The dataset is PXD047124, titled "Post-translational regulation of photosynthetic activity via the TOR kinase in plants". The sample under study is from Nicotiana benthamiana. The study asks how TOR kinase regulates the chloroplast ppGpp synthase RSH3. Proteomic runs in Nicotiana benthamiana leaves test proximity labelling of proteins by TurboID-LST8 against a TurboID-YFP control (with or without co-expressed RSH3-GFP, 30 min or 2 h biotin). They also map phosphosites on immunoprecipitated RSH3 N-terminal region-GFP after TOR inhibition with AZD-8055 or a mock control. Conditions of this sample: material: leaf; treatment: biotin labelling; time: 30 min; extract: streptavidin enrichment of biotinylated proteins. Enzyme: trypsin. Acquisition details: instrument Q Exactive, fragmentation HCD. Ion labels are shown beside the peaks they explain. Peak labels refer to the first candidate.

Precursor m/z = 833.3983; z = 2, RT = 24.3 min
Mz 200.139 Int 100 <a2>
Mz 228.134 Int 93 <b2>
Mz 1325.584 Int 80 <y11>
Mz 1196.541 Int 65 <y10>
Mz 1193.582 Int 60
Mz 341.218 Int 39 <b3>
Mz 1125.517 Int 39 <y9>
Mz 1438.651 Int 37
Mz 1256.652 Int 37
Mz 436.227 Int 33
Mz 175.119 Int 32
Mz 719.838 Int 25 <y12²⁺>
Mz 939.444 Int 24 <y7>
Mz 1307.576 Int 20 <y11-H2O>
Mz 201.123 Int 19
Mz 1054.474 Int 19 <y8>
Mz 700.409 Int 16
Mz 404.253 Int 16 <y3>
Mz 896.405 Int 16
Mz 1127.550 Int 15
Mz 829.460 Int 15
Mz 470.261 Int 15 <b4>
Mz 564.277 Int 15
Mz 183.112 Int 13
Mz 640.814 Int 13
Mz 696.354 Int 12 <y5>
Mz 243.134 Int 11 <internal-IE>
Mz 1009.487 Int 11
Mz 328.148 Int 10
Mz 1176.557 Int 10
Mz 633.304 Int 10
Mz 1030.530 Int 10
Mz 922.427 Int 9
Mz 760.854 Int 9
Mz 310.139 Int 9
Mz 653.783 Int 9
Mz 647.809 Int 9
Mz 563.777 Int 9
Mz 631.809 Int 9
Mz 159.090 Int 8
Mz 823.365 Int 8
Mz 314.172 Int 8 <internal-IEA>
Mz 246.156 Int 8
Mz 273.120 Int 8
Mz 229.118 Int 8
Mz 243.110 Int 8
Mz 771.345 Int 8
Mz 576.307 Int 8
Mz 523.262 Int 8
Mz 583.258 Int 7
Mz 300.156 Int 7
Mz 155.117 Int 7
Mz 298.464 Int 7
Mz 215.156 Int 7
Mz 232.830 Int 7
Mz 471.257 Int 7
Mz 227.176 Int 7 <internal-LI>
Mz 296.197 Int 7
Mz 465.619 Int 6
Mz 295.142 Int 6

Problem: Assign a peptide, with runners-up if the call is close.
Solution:
1. NLIEAADQDYEKEK (high, 99%)

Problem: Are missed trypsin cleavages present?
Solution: 1, on the C-terminal side of K12.

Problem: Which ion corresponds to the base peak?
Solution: Ion: a2. m/z: 200.139. Corresponds to the first 2 residues (NL), charge 1+, minus CO.